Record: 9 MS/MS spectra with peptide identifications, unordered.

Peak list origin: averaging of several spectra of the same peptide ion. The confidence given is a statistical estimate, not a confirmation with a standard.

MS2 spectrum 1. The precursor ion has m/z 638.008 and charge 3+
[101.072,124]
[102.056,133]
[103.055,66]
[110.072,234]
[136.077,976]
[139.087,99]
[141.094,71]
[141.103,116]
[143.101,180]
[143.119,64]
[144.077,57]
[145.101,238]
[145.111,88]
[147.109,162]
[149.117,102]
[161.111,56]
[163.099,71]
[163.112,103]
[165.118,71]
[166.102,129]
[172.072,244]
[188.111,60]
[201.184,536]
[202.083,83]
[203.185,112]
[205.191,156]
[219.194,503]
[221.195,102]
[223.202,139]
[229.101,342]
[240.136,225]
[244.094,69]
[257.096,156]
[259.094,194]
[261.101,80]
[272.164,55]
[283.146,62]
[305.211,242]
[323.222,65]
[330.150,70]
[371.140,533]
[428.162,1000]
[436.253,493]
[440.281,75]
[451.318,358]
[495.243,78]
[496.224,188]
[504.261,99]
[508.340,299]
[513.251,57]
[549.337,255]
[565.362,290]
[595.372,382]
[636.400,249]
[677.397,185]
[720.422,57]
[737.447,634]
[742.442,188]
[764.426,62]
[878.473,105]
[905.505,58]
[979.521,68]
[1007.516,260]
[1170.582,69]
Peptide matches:
  (itraq8)-MLQSNEYFSGK(itraq8), 0.99
Molecular formula: C71[13C]14H134N20[15N]2O25S | Backbone bonds with an ion: 10 of 10
Explained peaks: 451.32 y1, 508.34 y2, 595.37 y3, 742.44 y4, 905.51 y5, 436.25 b1, 549.34 b2, 677.40 b3, 764.43 b4, 878.47 b5, 1007.52 b6, 1170.58 b7, 979.52 a6, 101.07 Q immonium, 102.06 E immonium, 136.08 Y immonium, 305.21 cleaved tag

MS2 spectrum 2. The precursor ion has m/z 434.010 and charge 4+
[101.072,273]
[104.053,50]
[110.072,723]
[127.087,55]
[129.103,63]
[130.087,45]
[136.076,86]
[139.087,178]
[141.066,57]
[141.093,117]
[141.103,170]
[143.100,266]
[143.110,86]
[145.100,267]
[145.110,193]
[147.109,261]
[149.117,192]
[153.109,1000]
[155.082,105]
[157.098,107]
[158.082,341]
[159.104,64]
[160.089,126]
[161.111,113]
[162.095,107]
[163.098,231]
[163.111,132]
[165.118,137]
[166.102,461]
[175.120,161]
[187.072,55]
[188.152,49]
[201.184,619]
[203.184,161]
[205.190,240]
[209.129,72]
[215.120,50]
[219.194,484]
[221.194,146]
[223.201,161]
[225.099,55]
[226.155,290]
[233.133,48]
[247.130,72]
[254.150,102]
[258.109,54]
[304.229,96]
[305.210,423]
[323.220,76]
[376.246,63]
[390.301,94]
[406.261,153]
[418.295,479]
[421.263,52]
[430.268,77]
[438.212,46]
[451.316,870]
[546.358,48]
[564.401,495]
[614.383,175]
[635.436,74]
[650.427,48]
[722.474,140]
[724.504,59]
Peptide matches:
  (itraq8)-LQADAAHSALK(itraq8), 0.99
Molecular formula: C62[13C]14H129N21[15N]2O22 | Backbone bonds with an ion: 7 of 10
Explained peaks: 451.32 y1, 564.40 y2, 635.44 y3, 722.47 y4, 430.27 y5²⁺, 418.30 b1, 546.36 b2, 421.26 y5-H2O²⁺, 390.30 a1, 258.11 internal ADA, 101.07 Q immonium, 110.07 H immonium, 305.21 cleaved tag

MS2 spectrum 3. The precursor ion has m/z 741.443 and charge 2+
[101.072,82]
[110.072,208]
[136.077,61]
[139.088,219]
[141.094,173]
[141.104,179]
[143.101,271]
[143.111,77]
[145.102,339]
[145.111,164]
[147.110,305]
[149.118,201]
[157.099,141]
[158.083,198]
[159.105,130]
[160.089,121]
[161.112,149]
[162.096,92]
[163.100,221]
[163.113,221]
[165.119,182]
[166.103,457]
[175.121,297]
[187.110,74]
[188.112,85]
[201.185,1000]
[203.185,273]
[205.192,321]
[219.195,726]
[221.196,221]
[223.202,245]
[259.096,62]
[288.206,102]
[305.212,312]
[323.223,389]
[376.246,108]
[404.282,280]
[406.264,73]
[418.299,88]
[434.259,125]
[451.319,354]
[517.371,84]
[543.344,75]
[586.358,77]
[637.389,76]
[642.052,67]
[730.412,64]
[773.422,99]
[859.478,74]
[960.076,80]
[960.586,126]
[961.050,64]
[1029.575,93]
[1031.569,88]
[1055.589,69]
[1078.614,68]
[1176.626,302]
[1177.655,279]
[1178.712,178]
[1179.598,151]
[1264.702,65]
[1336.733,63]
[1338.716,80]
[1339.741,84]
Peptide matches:
  (itraq8)-VLQEAADK(itraq8), 0.90
Molecular formula: C51[13C]14H112N16[15N]2O20 | Backbone bonds with an ion: 4 of 7
Explained peaks: 451.32 y1, 637.39 y3, 1078.61 y7, 404.28 b1, 517.37 b2, 1031.57 b7, 101.07 Q immonium, 305.21 cleaved tag

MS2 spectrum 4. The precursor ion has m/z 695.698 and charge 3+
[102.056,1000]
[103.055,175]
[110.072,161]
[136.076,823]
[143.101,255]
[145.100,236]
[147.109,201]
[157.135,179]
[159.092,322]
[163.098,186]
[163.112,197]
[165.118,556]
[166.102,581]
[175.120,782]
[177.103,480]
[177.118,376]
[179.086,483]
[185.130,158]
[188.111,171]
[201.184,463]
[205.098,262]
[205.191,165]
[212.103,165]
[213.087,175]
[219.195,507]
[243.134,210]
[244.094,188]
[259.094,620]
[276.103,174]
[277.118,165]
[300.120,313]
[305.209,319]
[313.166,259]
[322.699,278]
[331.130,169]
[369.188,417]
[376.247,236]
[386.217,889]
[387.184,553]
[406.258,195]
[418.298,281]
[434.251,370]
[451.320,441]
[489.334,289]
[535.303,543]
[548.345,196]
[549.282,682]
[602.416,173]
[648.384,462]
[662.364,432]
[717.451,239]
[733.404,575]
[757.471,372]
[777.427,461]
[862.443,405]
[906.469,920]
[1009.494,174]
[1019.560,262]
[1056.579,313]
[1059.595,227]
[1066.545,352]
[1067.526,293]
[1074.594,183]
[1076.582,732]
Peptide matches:
  (itraq8)-TELEELGFEALYPNR, 0.99
Molecular formula: C87[13C]7H145N22[15N]O30 | Backbone bonds with an ion: 13 of 14
Explained peaks: 175.12 y1, 386.22 y3, 549.28 y4, 662.36 y5, 733.40 y6, 862.44 y7, 1009.49 y8, 1066.55 y9, 406.26 b1, 535.30 b2, 648.38 b3, 777.43 b4, 906.47 b5, 1019.56 b6, 1076.58 b7, 369.19 y3-NH3, 102.06 E immonium, 136.08 Y immonium, 305.21 cleaved tag

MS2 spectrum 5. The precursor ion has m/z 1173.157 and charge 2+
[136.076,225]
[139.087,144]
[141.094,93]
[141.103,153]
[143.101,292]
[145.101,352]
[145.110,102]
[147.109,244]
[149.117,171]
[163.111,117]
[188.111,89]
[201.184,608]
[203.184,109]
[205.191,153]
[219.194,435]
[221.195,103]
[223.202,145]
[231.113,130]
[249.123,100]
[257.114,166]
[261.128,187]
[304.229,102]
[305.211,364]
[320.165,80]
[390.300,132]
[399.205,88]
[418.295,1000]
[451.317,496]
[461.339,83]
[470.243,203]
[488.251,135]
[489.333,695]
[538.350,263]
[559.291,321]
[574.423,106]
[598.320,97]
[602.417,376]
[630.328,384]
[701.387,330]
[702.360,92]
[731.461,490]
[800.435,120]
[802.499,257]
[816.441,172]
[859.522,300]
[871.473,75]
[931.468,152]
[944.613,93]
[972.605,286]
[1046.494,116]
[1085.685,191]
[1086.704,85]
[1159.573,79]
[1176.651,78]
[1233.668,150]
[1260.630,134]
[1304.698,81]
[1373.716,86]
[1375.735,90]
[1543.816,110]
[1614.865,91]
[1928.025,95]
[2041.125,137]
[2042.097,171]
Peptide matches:
  (itraq8)-LALEAGLLTLDDDYSK(itraq8), 0.99
Molecular formula: C91[13C]14H173N23[15N]2O34 | Backbone bonds with an ion: 14 of 15
Explained peaks: 451.32 y1, 538.35 y2, 816.44 y4, 931.47 y5, 1046.49 y6, 1159.57 y7, 1260.63 y8, 1373.72 y9, 1543.82 y11, 1614.87 y12, 1928.03 y15, 418.30 b1, 489.33 b2, 602.42 b3, 731.46 b4, 802.50 b5, 859.52 b6, 972.61 b7, 1085.69 b8, 390.30 a1, 461.34 a2, 574.42 a3, 944.61 a7, 136.08 Y immonium, 305.21 cleaved tag, 1086.70 b8 13C

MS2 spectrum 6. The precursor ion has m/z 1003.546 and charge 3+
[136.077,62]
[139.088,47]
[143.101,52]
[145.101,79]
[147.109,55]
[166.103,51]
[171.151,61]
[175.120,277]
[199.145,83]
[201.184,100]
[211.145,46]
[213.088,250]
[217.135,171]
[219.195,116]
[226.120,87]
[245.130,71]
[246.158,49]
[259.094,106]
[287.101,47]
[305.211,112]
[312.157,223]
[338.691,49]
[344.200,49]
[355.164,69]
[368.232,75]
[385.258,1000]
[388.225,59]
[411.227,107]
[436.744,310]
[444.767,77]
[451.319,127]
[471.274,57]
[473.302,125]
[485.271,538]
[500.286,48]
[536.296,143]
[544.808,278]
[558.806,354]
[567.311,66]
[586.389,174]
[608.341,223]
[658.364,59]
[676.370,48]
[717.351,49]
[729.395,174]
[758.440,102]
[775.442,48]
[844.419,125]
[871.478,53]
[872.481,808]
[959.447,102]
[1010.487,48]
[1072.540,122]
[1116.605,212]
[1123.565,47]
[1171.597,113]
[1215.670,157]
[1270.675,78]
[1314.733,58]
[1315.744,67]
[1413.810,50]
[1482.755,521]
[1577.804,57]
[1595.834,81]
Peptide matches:
  (itraq8)-PAIGDNPFVVVLPDVVIDDASADPLR, 0.99
Molecular formula: C129[13C]7H218N33[15N]O42 | Backbone bonds with an ion: 18 of 25
Explained peaks: 175.12 y1, 385.26 y3, 500.29 y4, 729.40 y7, 844.42 y8, 959.45 y9, 1072.54 y10, 1171.60 y11, 1270.68 y12, 1482.76 y14, 1595.83 y15, 473.30 b2, 586.39 b3, 758.44 b5, 872.48 b6, 1116.61 b8, 1215.67 b9, 1314.73 b10, 1413.81 b11, 368.23 y3-NH3, 171.15 internal VV-CO, 199.15 internal VV, 211.15 internal LP, 213.09 internal PD, 217.14 internal PF-CO, 245.13 internal PF, 287.10 internal GDN, 312.16 internal PDV, 344.20 internal PFV, 411.23 internal PDVV, 305.21 cleaved tag, 1315.74 b10 13C

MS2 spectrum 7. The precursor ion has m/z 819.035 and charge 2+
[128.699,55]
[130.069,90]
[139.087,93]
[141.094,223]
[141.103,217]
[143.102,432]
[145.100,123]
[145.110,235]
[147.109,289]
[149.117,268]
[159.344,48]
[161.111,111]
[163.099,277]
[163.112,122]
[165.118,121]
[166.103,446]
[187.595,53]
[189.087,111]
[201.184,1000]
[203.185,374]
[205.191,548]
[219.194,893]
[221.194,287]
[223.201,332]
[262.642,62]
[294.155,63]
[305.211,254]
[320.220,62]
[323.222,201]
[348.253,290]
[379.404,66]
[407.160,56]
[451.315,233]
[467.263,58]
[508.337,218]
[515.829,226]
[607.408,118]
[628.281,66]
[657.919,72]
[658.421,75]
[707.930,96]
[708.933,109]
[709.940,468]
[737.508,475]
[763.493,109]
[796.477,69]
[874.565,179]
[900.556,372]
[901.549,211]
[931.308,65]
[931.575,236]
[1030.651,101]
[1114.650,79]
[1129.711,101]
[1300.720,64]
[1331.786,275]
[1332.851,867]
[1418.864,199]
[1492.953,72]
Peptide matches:
  (itraq8)-K(itraq8)HGVVGK(itraq8), 0.99
Molecular formula: C53[13C]21H129N20[15N]3O17 | Backbone bonds with an ion: 6 of 6
Explained peaks: 451.32 y1, 508.34 y2, 607.41 y3, 763.49 y5, 900.56 y6, 737.51 b1, 874.57 b2, 931.58 b3, 1030.65 b4, 515.83 b4²⁺, 1129.71 b5, 305.21 cleaved tag, 901.55 y6 13C

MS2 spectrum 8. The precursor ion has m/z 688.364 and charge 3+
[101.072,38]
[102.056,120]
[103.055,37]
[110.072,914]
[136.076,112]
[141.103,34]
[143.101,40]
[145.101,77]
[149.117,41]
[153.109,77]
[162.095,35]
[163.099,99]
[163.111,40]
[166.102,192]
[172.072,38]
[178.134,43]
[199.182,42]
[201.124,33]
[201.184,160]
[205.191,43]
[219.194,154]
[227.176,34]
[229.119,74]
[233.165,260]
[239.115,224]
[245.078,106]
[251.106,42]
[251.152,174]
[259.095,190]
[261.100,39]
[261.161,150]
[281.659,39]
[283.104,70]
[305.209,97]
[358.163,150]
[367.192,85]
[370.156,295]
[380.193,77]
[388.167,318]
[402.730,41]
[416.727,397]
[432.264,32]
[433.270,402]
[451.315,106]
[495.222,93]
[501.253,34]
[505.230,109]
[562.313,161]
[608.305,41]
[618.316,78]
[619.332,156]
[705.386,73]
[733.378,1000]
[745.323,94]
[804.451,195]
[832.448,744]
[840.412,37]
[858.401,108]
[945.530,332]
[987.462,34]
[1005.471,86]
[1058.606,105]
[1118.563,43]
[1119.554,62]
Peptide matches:
  (itraq8)-QEGNVILFIDELHTM, 0.99
Molecular formula: C85[13C]7H147N22[15N]O28S | Backbone bonds with an ion: 12 of 14
Explained peaks: 251.11 y2, 388.17 y3, 501.25 y4, 745.32 y6, 858.40 y7, 1005.47 y8, 1118.56 y9, 433.27 b1, 562.31 b2, 619.33 b3, 733.38 b4, 832.45 b5, 945.53 b6, 1058.61 b7, 370.16 y3-H2O, 987.46 y8-H2O, 705.39 a4, 804.45 a5, 172.07 internal GN, 199.18 internal IL-CO, 201.12 internal ID-CO, 227.18 internal IL, 229.12 internal ID, 233.17 internal LF-CO, 239.12 internal HT, 245.08 internal DE, 251.15 internal LH, 261.16 internal LF, 358.16 internal IDE, 380.19 internal ELH, 495.22 internal DELH, 505.23 internal FIDE, 101.07 Q immonium, 102.06 E immonium, 110.07 H immonium, 305.21 cleaved tag

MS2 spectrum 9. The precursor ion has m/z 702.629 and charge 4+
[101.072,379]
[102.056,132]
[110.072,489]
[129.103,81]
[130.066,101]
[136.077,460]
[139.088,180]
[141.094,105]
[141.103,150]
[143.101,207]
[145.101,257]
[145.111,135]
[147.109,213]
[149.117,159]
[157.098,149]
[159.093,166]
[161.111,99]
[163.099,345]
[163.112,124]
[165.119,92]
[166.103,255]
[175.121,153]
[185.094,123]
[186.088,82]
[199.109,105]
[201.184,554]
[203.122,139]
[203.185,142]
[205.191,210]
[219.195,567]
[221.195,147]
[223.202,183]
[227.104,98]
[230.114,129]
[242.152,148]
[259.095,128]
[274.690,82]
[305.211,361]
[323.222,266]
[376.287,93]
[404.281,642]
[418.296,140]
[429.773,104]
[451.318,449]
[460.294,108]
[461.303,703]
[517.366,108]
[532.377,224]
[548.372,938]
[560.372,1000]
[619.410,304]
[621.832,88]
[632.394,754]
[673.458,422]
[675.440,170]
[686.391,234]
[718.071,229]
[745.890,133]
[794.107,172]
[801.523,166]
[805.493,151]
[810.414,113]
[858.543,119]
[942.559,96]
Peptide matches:
  (itraq8)-VGVLQGTTQETFGNEHWAPK(itraq8), 0.99
Molecular formula: C112[13C]14H195N33[15N]2O37 | Backbone bonds with an ion: 14 of 19
Explained peaks: 451.32 y1, 548.37 y2, 274.69 y2²⁺, 619.41 y3, 805.49 y4, 942.56 y5, 621.83 y8²⁺, 745.89 y10²⁺, 810.41 y11²⁺, 404.28 b1, 461.30 b2, 560.37 b3, 673.46 b4, 801.52 b5, 858.54 b6, 376.29 a1, 532.38 a3, 129.10 internal GV-CO, 157.10 internal GV, 186.09 internal QG, 230.11 internal TQ, 242.15 internal LQ, 101.07 Q immonium, 102.06 E immonium, 110.07 H immonium, 159.09 W immonium, 305.21 cleaved tag

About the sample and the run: The sample originates from Escherichia coli. Peptide fragmentation: HCD.